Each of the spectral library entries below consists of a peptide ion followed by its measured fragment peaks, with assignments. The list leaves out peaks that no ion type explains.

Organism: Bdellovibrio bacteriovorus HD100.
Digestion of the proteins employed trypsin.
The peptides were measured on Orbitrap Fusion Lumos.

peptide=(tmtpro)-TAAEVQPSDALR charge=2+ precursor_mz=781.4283
(175.119,29) "y1"
(288.202,6) "y2"
(300.117,7) "int. PSD"
(305.213,10) "whole tag"
(359.240,100) "y3"
(371.154,14) "int. PSDA"
(378.265,5) "a1"
(406.262,28) "b1"
(474.265,4) "y4"
(477.299,10) "b2"
(484.239,7) "int. PSDAL"
(548.333,13) "b3"
(641.323,13) "y6-NH3"
(649.386,4) "a4"
(658.350,28) "y6"
(677.378,38) "b4"
(769.381,5) "y7-NH3"
(772.422,17) "p-H2O^2"
(776.446,35) "b5"
(786.406,10) "y7"
(876.508,9) "a6"
(885.475,37) "y8"
(904.505,52) "b6"
(1014.515,8) "y9"
(1085.556,19) "y10"
(1156.595,35) "y11"
(1203.614,12) "b9"
(1257.638,14) "b10-NH3"
(1387.722,17) "b11"
Chance of being right: 0.99

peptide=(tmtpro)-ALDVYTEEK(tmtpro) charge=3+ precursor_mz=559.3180
(136.075,41) "Y immonium"
(203.102,7) "int. TE-CO"
(213.087,4) "int. TE-H2O"
(231.097,6) "int. TE"
(281.679,3) "y2-H2O^2"
(305.214,7) "whole tag"
(346.200,1) "y3-H2O^2"
(348.256,2) "a1"
(376.251,12) "b1"
(451.319,42) "y1"
(489.335,7) "b2"
(562.352,8) "y2-H2O"
(580.362,34) "y2"
(604.362,100) "b3"
(675.436,7) "a4"
(691.394,5) "y3-H2O"
(703.430,60) "b4"
(709.404,15) "y3"
(810.451,10) "y4"
(838.500,3) "a5"
(866.493,9) "b5"
(949.530,3) "b6-H2O"
(955.513,2) "y5-H2O"
Chance of being right: 0.99

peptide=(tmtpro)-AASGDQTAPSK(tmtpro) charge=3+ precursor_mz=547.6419
(305.214,30) "whole tag"
(318.205,41) "y3^2"
(376.251,29) "b1"
(447.288,49) "b2"
(451.320,86) "y1"
(534.321,27) "b3"
(538.348,70) "y2"
(591.341,49) "b4"
(635.405,100) "y3"
(706.369,91) "b5"
(834.431,26) "b6"
(917.464,20) "b7-H2O"
(935.552,24) "y6"
Chance of being right: 0.99

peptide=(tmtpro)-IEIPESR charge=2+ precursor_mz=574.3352
(227.102,10) "int. PE"
(244.140,2) "y2-H2O"
(245.123,9) "y2-NH3"
(262.150,100) "y2"
(305.213,11) "whole tag"
(314.133,6) "int. PES"
(390.303,12) "a1"
(391.193,2) "y3"
(418.298,22) "b1"
(471.218,37) "y4-NH3"
(488.245,30) "y4"
(519.345,5) "a2"
(547.340,64) "b2"
(565.327,9) "p-H2O^2"
(583.316,2) "y5-H2O"
(584.300,3) "y5-NH3"
(601.329,57) "y5"
(632.430,11) "a3"
(660.423,59) "b3"
(712.355,2) "y6-H2O"
(730.370,17) "y6"
(757.480,2) "b4"
(858.525,5) "a5"
(886.518,28) "b5"
Chance of being right: 0.98

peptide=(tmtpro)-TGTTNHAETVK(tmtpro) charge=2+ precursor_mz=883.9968
(305.214,24) "whole tag"
(406.263,35) "b1"
(451.320,100) "y1"
(550.389,34) "y2"
(564.332,24) "b3"
(651.434,57) "y3"
(779.420,31) "b5"
(780.478,42) "y4"
(851.515,74) "y5"
(874.992,51) "p-H2O^2"
(875.483,50) "p-NH3^2"
(888.484,24) "a6"
(916.478,82) "b6"
(987.520,27) "b7"
(988.571,35) "y6"
(1116.560,68) "b8"
(1316.688,41) "b10"
Chance of being right: 0.99